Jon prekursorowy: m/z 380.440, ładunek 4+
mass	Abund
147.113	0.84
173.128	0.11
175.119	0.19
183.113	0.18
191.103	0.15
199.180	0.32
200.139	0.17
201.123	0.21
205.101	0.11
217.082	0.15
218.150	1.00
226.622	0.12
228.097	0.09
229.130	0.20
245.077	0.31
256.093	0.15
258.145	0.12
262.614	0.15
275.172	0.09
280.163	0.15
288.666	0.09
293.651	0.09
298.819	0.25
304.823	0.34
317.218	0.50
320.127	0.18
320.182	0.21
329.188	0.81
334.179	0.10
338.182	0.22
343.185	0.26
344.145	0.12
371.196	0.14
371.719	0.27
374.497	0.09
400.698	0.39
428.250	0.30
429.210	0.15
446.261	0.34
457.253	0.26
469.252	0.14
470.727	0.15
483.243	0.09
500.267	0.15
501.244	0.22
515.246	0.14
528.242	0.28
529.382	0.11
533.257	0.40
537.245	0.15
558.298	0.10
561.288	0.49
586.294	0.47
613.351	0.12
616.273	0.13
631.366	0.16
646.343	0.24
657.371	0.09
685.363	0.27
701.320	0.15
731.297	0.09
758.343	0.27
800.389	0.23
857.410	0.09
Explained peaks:
y1: 147.113
y2-H2O: 200.139
y2-NH3: 201.123
TD internal: 217.082
y2: 218.150
b4 2+: 229.130
DE internal: 245.077
b5 2+: 293.651
y3: 317.218
b6-H2O 2+: 334.179
b6 2+: 343.185
DEV internal: 344.145
b7 2+: 400.698
y4-H2O: 428.250
b8 2+: 429.210
y4: 446.261
b4: 457.253
b9-H2O 2+: 470.727
b10-H2O 2+: 528.242
b10 2+: 537.245
a5: 558.298
y5: 561.288
b5: 586.294
a6: 657.371
b6: 685.363
b7: 800.389
b8: 857.410
Peptide call: RKGDEVDGTDEVAK
Confidence: 99%
Modified residues: none
Chemical formula: C61H103N19O26
Theoretical neutral mass: 1517.7322 Da
Cleavages seen: 10 of 13
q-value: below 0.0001

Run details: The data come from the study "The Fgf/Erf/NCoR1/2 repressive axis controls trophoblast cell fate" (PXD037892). Organism: Mus musculus. Sample conditions: strain: TSGFP trophoblast stem cell line; material: trophoblast stem cells; genotype: Tbl1x-3xFlag overexpression; treatment: PD0325901; dose: 3 µM; extract: anti-FLAG co-immunoprecipitation of nuclear extract, on-bead digest; method: Orbitrap Fusion Lumos. Proteins were digested with trypsin. Which fragmentation method? HCD.